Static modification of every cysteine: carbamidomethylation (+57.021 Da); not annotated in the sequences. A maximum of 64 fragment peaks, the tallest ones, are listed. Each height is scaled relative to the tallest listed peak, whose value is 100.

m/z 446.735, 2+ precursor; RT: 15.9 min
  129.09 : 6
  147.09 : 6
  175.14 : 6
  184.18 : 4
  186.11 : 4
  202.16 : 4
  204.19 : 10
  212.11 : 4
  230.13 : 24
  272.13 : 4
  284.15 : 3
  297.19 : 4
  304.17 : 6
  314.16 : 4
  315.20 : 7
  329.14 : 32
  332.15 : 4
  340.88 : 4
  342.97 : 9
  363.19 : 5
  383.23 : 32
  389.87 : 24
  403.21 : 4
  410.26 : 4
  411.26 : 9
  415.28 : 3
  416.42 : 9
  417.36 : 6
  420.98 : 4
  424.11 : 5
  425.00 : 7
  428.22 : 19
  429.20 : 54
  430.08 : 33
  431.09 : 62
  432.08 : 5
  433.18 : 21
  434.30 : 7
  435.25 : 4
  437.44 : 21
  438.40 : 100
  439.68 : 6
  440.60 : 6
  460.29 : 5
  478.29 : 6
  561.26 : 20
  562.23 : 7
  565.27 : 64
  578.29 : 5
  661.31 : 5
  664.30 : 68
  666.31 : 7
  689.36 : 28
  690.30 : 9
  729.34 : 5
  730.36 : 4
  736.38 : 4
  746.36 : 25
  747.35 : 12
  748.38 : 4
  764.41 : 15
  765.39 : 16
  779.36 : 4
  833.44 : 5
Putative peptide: RFEQQGK
Probability: 0.99
Modifications: none
Calculated mass: 891.4563 Da
Explained intensity: 21%
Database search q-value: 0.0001
Precursor neutral mass: 891.455 Da
Order not fixed by the main ion series: none
Peak labels: 147.09 -> y1 | 186.11 -> y2-H2O | 204.19 -> y2 | 304.17 -> b2 | 314.16 -> y3-H2O | 315.20 -> y3-NH3 | 332.15 -> y3 | 415.28 -> b3-H2O | 433.18 -> b3 | 434.30 -> b3+i | 460.29 -> y4 | 561.26 -> b4 | 562.23 -> b4+i | 661.31 -> a5 | 689.36 -> b5 | 690.30 -> b5+i | 729.34 -> b6-NH3 | 736.38 -> y6 | 746.36 -> b6 | 747.35 -> b6+i

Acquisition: Organism of origin: Escherichia coli. The sample: method: C18 nanoLC, Orbitrap Fusion Lumos, positive mode, DDA CID. The protease here was trypsin. The fragments were produced by CID. Fragment tolerance: 0.5 m/z.